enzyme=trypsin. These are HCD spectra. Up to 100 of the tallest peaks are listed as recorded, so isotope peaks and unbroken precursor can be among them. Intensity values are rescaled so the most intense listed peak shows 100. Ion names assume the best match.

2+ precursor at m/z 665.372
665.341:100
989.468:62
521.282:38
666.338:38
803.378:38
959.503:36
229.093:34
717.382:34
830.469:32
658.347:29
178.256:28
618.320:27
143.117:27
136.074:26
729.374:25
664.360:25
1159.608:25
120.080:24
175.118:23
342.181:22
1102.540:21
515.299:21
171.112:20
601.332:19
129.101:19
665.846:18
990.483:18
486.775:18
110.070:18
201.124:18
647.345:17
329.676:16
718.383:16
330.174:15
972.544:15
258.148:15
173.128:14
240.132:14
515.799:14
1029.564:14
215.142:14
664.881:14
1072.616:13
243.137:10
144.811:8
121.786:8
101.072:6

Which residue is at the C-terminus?
Arginine, i.e. R.

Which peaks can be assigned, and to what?
a2 143.117, b2 171.112, y1 175.118, b3-H2O 240.132, b3 258.148, y5 618.320, y6 717.382, y6 M+1 718.383, y7 830.469, y8 959.503, y9 1072.616, y10 1159.608

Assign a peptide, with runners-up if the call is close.
AVSLEIVNITDR
ID confidence: 99%
Other possibilities: none close